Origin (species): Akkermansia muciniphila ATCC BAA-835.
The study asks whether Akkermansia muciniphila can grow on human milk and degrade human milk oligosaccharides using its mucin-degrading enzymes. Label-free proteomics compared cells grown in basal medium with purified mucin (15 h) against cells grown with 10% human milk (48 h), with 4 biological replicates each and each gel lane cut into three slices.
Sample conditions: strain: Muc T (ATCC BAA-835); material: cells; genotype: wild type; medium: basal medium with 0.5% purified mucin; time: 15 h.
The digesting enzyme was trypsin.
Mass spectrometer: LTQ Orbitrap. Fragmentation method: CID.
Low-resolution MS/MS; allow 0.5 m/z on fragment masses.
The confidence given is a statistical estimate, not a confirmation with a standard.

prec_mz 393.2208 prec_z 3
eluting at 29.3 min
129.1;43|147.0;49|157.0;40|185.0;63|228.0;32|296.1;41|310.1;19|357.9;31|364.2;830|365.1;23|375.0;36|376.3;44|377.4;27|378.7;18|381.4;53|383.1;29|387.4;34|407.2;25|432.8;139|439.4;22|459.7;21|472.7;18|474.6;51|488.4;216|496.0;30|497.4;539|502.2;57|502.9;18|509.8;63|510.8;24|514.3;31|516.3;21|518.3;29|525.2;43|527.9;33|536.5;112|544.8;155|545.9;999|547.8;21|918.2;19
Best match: SPESLKEFLK
Conf.: near certain, 99%
Modified residues: none
Formula: C54H88N12O17
Calculated monoisotopic mass: 1176.6390 Da
Bond coverage: 8 of 9
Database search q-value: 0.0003
From protein: Redoxin domain protein (Amuc_0260, B2UMF4)
Taxon: Akkermansia muciniphila
Stretches of unproven order: S4-L5
Ion assignments:
129.1;43 = y1-18|147.0;49 = y1|157.0;40 = a2|185.0;63 = b2|228.0;32 = unassigned|296.1;41 = b3-18|310.1;19 = unassigned|357.9;31 = unassigned|364.2;830 = y9^3|365.1;23 = unassigned|375.0;36 = unassigned|376.3;44 = unassigned|377.4;27 = unassigned|378.7;18 = unassigned|381.4;53 = unassigned|383.1;29 = b4-18|387.4;34 = p-18^3|407.2;25 = y3|432.8;139 = y7^2|439.4;22 = unassigned|459.7;21 = b8^2|472.7;18 = unassigned|474.6;51 = unassigned|488.4;216 = y8-18^2|496.0;30 = unassigned|497.4;539 = y8^2|502.2;57 = unassigned|502.9;18 = unassigned|509.8;63 = unassigned|510.8;24 = unassigned|514.3;31 = b5|516.3;21 = b9^2|518.3;29 = y4-18|525.2;43 = unassigned|527.9;33 = unassigned|536.5;112 = y4|544.8;155 = unassigned|545.9;999 = y9^2|547.8;21 = unassigned|918.2;19 = unassigned